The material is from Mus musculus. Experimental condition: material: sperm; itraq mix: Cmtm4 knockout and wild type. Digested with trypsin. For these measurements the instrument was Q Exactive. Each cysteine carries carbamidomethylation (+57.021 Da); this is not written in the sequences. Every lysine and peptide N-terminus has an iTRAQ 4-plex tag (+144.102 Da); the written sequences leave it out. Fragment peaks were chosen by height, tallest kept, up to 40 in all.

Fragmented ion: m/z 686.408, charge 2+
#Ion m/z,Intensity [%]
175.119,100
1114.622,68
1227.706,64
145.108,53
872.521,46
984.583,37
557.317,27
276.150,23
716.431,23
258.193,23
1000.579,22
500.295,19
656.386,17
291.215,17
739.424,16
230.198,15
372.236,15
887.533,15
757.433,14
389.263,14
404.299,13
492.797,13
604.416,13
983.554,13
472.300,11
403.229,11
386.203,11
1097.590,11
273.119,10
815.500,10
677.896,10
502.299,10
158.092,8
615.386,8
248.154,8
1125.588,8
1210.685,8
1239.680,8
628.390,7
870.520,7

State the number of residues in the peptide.
It has 11 residues.

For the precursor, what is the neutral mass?
1370.801 Da, i.e. (m/z − 1.00728) × 2.

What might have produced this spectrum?
#1 LNQGVTLVLDR | near certain

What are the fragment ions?
whole tag at 145.108 | y1-NH3 at 158.092 | y1 at 175.119 | a1 at 230.198 | b1 at 258.193 | y2-NH3 at 273.119 | b2 at 372.236 | y3-NH3 at 386.203 | y3 at 403.229 | a3 at 472.300 | b3 at 500.295 | y4 at 502.299 | b4 at 557.317 | y5 at 615.386 | a5 at 628.390 | b5 at 656.386 | parent-NH3²⁺ at 677.896 | y6 at 716.431 | b6-H2O at 739.424 | b6 at 757.433 | y7 at 815.500 | b7 at 870.520 | y8 at 872.521 | y9-NH3 at 983.554 | y9 at 1000.579 | y10-NH3 at 1097.590 | y10 at 1114.622

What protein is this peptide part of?
Thymidylate kinase (Dtymk, P97930), residues 87 to 97.

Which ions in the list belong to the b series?
b1, b2, b3, b4, b5, b6 and b7.

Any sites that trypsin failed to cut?
Count: 0.